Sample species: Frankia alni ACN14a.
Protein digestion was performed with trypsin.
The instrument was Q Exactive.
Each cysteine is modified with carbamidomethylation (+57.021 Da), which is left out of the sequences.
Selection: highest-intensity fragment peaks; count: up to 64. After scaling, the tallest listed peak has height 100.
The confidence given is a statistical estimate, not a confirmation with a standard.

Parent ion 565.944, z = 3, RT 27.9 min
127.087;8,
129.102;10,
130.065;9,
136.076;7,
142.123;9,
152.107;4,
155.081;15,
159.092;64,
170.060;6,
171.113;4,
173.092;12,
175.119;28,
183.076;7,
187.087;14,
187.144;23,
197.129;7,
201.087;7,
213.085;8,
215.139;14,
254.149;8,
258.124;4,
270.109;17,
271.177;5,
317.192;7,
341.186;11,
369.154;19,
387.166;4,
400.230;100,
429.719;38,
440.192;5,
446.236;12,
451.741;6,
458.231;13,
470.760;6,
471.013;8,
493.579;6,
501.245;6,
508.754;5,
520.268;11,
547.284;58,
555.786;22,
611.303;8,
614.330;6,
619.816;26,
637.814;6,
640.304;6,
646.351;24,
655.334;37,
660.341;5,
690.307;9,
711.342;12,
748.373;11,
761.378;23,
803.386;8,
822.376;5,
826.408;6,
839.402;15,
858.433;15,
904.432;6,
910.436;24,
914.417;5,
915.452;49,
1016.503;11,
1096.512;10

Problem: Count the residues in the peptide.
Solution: Length: 15 residues.

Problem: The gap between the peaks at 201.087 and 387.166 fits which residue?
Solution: Gap of 186.079 observed, consistent with residue mass 186.079 for tryptophan (W).

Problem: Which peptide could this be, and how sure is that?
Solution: EAWAQAGRPDVDPQR, 99%

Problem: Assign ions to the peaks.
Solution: [(159.092, "imm(W)"), (173.092, "a2"), (175.119, "y1"), (183.076, "b2-H2O"), (201.087, "b2"), (213.085, "int(PD)"), (258.124, "int(AW)"), (369.154, "b3-H2O"), (387.166, "b3"), (400.230, "y3"), (440.192, "b4-H2O"), (520.268, "y9^2"), (555.786, "y10^2"), (611.303, "y11-NH3^2"), (614.330, "y5"), (619.816, "y11^2"), (655.334, "y12^2"), (711.342, "y6-H2O"), (748.373, "y13^2"), (826.408, "y7")]

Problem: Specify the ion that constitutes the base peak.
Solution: Assignment for m/z 400.230: y3, i.e. the last 3 residues (PQR), charge 1+.

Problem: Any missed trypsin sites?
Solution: No, none.

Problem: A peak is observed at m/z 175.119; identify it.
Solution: m/z 175.119 is labelled y1, which refers to the last residue (R), charge 1+.

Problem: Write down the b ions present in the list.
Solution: b2 and b3.